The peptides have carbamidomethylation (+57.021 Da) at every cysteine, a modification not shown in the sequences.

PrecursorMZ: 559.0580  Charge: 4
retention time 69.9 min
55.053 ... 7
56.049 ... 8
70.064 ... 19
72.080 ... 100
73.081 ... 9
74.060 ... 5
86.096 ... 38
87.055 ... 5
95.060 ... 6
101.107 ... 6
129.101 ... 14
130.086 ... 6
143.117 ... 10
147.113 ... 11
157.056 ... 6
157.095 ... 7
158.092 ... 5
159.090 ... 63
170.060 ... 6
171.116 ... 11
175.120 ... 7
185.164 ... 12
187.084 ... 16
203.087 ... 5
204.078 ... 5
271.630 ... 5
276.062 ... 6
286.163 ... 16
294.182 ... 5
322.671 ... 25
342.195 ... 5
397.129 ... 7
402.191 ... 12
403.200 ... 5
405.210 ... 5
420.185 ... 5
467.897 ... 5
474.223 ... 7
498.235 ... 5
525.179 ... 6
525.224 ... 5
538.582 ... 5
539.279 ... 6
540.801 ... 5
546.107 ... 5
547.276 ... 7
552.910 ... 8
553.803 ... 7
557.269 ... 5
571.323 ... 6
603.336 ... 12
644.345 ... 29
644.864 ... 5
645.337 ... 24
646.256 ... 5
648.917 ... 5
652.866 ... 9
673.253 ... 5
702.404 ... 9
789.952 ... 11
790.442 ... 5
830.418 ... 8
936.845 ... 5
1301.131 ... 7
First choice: VAGENAIPRPVTVVWPQQSGK [90%]
Modifications: none
Calculated mass: 2232.2015 Da
Error: +0.6 ppm
Intensity explained: 58%
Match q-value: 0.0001
Protein match: Extracellular solute-binding protein (rbsB-2, I3R826)
Order not fixed by the main ion series: V1-I7, P8-T12, Q17-G20
Ion assignments:
55.053 ... 7 (?)
56.049 ... 8 (?)
70.064 ... 19 (imm(P))
72.080 ... 100 (imm(V))
73.081 ... 9 (?)
74.060 ... 5 (y1(2+))
86.096 ... 38 (imm(L/I))
87.055 ... 5 (imm(N))
95.060 ... 6 (?)
101.107 ... 6 (imm(K))
129.101 ... 14 (y1-18)
130.086 ... 6 (y1-17)
143.117 ... 10 (a2)
147.113 ... 11 (y1)
157.056 ... 6 (?)
157.095 ... 7 (?)
158.092 ... 5 (?)
159.090 ... 63 (imm(W))
170.060 ... 6 (?)
171.116 ... 11 (?)
175.120 ... 7 (?)
185.164 ... 12 (?)
187.084 ... 16 (?)
203.087 ... 5 (?)
204.078 ... 5 (?)
271.630 ... 5 (?)
276.062 ... 6 (?)
286.163 ... 16 (?)
294.182 ... 5 (?)
322.671 ... 25 (y6(2+))
342.195 ... 5 (?)
397.129 ... 7 (?)
402.191 ... 12 (y4-17)
403.200 ... 5 (?)
405.210 ... 5 (?)
420.185 ... 5 (?)
467.897 ... 5 (?)
474.223 ... 7 (?)
498.235 ... 5 (internal PQQSG)
525.179 ... 6 (?)
525.224 ... 5 (b6-17)
538.582 ... 5 (?)
539.279 ... 6 (?)
540.801 ... 5 (?)
546.107 ... 5 (?)
547.276 ... 7 (y5)
552.910 ... 8 (?)
553.803 ... 7 (?)
557.269 ... 5 (?)
571.323 ... 6 (?)
603.336 ... 12 (b12(2+))
644.345 ... 29 (y6)
644.864 ... 5 (?)
645.337 ... 24 (?)
646.256 ... 5 (?)
648.917 ... 5 (?)
652.866 ... 9 (b13(2+))
673.253 ... 5 (?)
702.404 ... 9 (b14(2+))
789.952 ... 11 (y14(2+))
790.442 ... 5 (?)
830.418 ... 8 (y7)
936.845 ... 5 (?)
1301.131 ... 7 (?)

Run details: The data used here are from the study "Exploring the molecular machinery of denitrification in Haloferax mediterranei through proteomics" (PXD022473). This one is from Haloferax mediterranei ATCC 33500. Recorded for this sample: strain: R-4 (ATCC 33500); material: membrane fraction (detergent micelles); genotype: wild type; treatment: anaerobic with 50 mM nitrate (denitrifying); time: 6 days anaerobic incubation; medium: 20% salt water with 0.5% yeast extract; extract: Triton X-100 solubilised membrane proteins; method: reversed-phase peptide LC, positive ESI QTOF, Auto MS/MS. Enzymatic digestion was performed using trypsin. The spectra were recorded with CID fragmentation.